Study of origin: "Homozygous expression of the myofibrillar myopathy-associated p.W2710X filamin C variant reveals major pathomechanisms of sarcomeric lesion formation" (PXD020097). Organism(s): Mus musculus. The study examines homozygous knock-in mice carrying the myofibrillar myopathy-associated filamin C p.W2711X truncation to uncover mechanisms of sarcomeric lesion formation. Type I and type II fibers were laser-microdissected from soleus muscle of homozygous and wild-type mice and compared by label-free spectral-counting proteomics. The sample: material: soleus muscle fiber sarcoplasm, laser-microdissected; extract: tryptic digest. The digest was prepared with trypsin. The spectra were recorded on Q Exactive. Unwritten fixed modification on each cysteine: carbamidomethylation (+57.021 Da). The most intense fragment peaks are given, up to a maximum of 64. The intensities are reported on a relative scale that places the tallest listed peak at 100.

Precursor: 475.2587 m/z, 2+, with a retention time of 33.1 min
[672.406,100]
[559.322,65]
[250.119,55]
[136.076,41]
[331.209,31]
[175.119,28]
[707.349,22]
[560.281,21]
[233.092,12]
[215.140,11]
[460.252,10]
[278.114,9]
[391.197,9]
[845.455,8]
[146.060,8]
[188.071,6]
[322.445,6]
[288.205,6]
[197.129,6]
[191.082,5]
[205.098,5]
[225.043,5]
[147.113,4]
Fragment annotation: 175.12 = y1; 331.21 = y2; 460.25 = y3; 559.32 = y4; 672.41 = y5; 278.11 = b2; 391.20 = b3; 250.12 = a2; 136.08 = Y immonium
Call: NYIVEK(fo)R
Confidence in the match: good, 90%
Mods: formylation on K6 | Chemical formula: C42H68N12O13 | Error: -0.0 ppm | Cleavages seen: 5 of 6 | Order not fixed by the main ion series: N1-Y2